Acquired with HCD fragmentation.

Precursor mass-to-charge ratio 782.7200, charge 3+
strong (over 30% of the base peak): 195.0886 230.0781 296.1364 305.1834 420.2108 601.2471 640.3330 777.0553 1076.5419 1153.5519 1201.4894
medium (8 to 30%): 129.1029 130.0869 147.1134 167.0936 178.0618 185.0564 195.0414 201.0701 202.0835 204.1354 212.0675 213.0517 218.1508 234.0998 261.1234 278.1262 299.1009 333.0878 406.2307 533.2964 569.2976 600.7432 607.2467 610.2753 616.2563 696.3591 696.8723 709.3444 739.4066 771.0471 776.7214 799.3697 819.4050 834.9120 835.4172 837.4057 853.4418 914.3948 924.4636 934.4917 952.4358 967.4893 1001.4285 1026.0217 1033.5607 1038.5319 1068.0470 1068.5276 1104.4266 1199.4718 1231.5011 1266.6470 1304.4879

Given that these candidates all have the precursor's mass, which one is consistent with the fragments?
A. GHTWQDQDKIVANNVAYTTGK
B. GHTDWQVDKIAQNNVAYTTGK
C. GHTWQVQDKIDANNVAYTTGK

C
Match counts for b and y ions: 15 for A, 13 for B and 21 for C.

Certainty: 99%
Peak labels:
- 147.1134: y1 +K
- 204.1354: y2 +G
- 305.1834: y3 +T
- 406.2307: y4 +T
- 569.2976: y5 +Y
- 640.3330: y6 +A
- 739.4066: y7 +V
- 853.4418: y8 +N
- 967.4893: y9 +N
- 1038.5319: y10 +A
- 1153.5519: y11 +D
- 1266.6470: y12 +I
- 819.4050: y15^2+ +QDK
- 1026.0217: y18^2+ +WQV
- 1076.5419: y19^2+ +T
- 195.0886: b2 +GH
- 296.1364: b3 +T
- 610.2753: b5 +WQ
- 709.3444: b6 +V
- 837.4057: b7 +Q
- 952.4358: b8 +D
- 129.1029: y1-H2O
- 130.0869: y1-NH3
- 924.4636: y17-NH3^2+
- 278.1262: b3-H2O
- 167.0936: a2
- 776.7214: p-H2O^3+
- 777.0553: p-NH3^3+